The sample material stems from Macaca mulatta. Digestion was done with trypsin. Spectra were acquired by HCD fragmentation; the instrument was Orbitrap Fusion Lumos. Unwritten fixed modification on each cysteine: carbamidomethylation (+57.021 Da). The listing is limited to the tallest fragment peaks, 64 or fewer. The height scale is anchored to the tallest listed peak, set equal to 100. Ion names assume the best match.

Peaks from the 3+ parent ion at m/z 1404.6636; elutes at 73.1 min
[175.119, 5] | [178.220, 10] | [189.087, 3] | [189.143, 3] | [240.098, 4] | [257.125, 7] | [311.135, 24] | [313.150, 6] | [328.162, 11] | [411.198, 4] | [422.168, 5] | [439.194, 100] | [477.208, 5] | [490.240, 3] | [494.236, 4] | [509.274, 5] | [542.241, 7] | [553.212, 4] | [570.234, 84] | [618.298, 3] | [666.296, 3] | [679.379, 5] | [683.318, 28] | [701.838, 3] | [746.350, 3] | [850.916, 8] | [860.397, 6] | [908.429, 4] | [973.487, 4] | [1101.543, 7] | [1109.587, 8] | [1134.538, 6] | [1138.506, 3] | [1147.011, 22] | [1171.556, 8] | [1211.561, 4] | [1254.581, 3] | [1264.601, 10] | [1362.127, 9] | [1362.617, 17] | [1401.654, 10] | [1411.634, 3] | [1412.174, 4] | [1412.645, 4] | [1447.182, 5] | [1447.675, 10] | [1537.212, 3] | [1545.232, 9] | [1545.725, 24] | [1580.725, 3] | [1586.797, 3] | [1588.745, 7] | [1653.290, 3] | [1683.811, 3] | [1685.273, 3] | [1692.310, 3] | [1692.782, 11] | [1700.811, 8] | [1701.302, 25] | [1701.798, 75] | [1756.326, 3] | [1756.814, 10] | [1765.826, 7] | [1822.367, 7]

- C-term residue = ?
  The residue is arginine (R).

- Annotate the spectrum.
  175.119 = y1 +R, 490.240 = y3 +WE, 618.298 = y4 +Q, 746.350 = y5 +Q, 860.397 = y6 +N, 973.487 = y7 +I, 1101.543 = y8 +Q, 1264.601 = y9 +Y, 1401.654 = y10 +H, 1586.797 = y12 +GK, 1700.811 = y13 +N, 850.916 = y13^2+, 1147.011 = y18^2+, 1254.581 = y20^2+ +SK, 1362.127 = y22^2+ +SQ, 1411.634 = y23^2+ +V, 1447.182 = y24^2+ +A, 1545.232 = y26^2+ +PV, 1588.745 = y27^2+ +S, 1701.302 = y29^2+ +PQ, 311.135 = b3 +[-17.0265]-QAQ, 439.194 = b4 +Q, 570.234 = b5 +M, 683.318 = b6 +I, 908.429 = b8 +QP, 1683.811 = y13-NH3, 1138.506 = y18-NH3^2+, 1692.310 = y29-H2O^2+, 1692.782 = y29-NH3^2+, 1756.326 = y30-H2O^2+, 1756.814 = y30-NH3^2+, 422.168 = b4-NH3, 553.212 = b5-NH3, 666.296 = b6-NH3, 411.198 = a4, 542.241 = a5, 257.125 = int. QQ, 313.150 = int. PQS, 328.162 = int. AQQ, 509.274 = int. PQSPV, 1362.617 = y22^2+ isotope, 1447.675 = y24^2+ isotope, 1545.725 = y26^2+ isotope, 1701.798 = y29^2+ isotope

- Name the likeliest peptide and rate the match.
  [-17.0265]-QAQQMIQPQSPVAVSQSKPGCYDNGKHYQINQQWER [99%]

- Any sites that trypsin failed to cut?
  1 found, after K26.

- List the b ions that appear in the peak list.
  b3, b4, b5, b6 and b8.

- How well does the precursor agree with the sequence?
  m/z (calc) = 1404.6640; error = -0.3 ppm.

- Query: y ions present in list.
  y1, y3, y4, y5, y6, y7, y8, y9, y10, y12, y13, y18, y20, y22, y23, y24, y26, y27 and y29.